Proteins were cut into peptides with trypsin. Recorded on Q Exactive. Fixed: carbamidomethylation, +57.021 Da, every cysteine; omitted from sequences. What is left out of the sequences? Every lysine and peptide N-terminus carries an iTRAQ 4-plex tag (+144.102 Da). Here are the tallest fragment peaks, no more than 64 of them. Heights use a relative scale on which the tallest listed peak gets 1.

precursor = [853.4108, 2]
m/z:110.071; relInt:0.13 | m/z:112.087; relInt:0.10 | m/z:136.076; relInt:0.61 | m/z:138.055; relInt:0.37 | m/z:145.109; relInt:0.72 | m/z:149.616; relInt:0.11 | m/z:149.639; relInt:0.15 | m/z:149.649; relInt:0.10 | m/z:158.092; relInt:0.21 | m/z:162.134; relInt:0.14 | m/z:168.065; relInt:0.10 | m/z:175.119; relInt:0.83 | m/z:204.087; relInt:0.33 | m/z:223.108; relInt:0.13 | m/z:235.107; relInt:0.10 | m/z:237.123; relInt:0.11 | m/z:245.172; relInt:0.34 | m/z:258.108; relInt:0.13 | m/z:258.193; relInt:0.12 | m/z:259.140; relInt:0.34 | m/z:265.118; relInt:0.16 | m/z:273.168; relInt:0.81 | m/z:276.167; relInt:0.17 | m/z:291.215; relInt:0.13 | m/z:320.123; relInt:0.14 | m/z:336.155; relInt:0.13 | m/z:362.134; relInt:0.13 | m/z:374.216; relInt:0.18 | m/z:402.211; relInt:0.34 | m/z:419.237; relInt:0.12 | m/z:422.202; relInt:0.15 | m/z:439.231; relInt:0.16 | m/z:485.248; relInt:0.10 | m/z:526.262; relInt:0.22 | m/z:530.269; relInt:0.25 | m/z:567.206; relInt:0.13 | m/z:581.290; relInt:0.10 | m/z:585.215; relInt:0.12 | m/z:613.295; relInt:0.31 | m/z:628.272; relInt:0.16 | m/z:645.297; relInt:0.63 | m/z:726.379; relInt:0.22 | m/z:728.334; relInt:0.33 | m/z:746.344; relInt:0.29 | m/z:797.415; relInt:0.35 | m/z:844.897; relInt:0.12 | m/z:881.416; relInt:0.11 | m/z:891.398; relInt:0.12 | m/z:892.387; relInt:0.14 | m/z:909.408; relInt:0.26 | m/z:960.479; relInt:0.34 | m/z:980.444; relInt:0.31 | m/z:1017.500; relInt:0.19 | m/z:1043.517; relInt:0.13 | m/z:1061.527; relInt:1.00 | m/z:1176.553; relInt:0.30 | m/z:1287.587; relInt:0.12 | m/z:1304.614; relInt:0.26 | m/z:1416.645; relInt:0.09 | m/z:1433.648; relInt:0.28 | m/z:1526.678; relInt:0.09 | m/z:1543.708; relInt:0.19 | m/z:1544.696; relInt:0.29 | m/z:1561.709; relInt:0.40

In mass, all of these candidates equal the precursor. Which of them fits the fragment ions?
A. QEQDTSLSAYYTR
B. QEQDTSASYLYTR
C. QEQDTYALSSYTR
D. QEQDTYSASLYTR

Answer: C, QEQDTYALSSYTR. Count the b and y ions that match: 13 for A, 13 for B, 19 for C and 15 for D.

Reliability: 99%
Ions assigned: 175.119 = y1 +R, 276.167 = y2 +T, 439.231 = y3 +Y, 526.262 = y4 +S, 613.295 = y5 +S, 726.379 = y6 +L, 797.415 = y7 +A, 960.479 = y8 +Y, 1061.527 = y9 +T, 1176.553 = y10 +D, 1304.614 = y11 +Q, 1433.648 = y12 +E, 273.168 = b1 +Q, 402.211 = b2 +E, 530.269 = b3 +Q, 645.297 = b4 +D, 746.344 = b5 +T, 909.408 = b6 +Y, 980.444 = b7 +A, 158.092 = y1-NH3, 259.140 = y2-NH3, 422.202 = y3-NH3, 1043.517 = y9-H2O, 1287.587 = y11-NH3, 628.272 = b4-NH3, 728.334 = b5-H2O, 891.398 = b6-H2O, 892.387 = b6-NH3, 245.172 = a1, 374.216 = a2, 881.416 = a6, 844.897 = p-NH3^2, 235.107 = internal-YA, 237.123 = internal-TY-CO, 258.108 = internal-EQ, 265.118 = internal-TY, 336.155 = internal-TYA, 112.087 = Imm-R-NH3, 136.076 = Imm-Y, 145.109 = intact tag